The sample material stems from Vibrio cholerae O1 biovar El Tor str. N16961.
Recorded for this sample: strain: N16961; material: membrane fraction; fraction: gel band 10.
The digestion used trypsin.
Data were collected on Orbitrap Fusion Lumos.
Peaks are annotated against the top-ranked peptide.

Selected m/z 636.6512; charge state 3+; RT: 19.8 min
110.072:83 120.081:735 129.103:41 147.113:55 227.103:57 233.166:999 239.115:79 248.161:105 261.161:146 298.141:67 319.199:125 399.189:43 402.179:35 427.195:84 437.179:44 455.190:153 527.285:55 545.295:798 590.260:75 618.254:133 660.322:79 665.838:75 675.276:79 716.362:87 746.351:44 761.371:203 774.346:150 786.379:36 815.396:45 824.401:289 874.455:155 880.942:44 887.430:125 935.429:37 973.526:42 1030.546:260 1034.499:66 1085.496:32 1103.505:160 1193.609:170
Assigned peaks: y1 +K 147.113, y2 +T 248.161, y3 +A 319.199, y5 +PE 545.295, y6 +D 660.322, y7 +T 761.371, y8 +I 874.455, y9 +V 973.526, y10 +G 1030.546, y11 +Y 1193.609, y12++ +H 665.838, y13++ +T 716.362, y15++ +TD 824.401, y16++ +I 880.942, b2 +FI 261.161, b8 935.429, b9 +V 1034.499, y1-H2O 129.103, y5-H2O 527.285, y15-H2O++ 815.396, b14-H2O++ 786.379, a2 233.166, int PE 227.103, int TH 239.115, int PEA 298.141, int PEAT 399.189, int THY 402.179, int TDTH 455.190, imm H 110.072, imm F 120.081
Match: FITDTHYGVITDPEATK, very high
Formula: C86H130N20O29
Precursor mass error: +0.3 ppm
Explained intensity: 85%
Backbone bonds with an ion: 14 of 16
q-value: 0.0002
From protein: Lipoprotein-related protein (VC_1064, Q9KT41)
Protein's organism: Vibrio cholerae
Neutral mass: 1906.932 Da
Order not fixed by the main ion series: T3-D4, P13-E14